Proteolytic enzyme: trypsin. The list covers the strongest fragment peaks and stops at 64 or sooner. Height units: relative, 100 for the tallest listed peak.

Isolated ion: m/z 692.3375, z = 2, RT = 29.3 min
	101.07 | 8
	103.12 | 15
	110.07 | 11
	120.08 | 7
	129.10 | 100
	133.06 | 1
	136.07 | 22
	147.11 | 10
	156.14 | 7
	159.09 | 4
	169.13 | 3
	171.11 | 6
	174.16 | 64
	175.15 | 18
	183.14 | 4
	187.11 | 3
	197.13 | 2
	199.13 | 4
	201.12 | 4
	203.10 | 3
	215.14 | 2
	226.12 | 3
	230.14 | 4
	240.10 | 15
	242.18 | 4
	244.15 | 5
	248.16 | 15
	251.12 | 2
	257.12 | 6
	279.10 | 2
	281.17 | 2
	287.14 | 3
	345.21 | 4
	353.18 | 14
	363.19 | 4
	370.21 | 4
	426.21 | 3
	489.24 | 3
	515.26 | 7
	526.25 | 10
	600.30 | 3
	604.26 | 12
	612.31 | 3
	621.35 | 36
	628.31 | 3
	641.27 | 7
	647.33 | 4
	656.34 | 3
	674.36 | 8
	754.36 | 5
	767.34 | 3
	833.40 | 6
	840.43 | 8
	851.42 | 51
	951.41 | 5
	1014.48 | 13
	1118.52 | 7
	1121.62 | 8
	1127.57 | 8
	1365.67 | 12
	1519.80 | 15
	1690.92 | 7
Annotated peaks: y1+ = 147.11, y2+ = 248.16, y3+ = 363.19, y4+ = 526.25, y5+ = 641.27, y6+ = 754.36, y7+ = 851.42, y7++ = 426.21, y8+ = 1014.48, y9+ = 1127.57, y10++ = 628.31, b2+ = 257.12, b3+ = 370.21, y7-H2O+ = 833.40, b2-NH3+ = 240.10, b3-NH3+ = 353.18, b4-H2O+ = 515.26, b5-H2O+ = 612.31, b7-H2O+ = 840.43, b9-H2O+ = 1118.52, a1+ = 101.07, int. YPLD = 489.24, int. PLDYD = 604.26, immonium Y = 136.07
Matches: {"QQLYPLDYDTK": "90%"}
Modified residues: none | Precursor mass error: -8.2 ppm | Bonds covered: 10 of 10 | Cleavage: one end was not made by the enzyme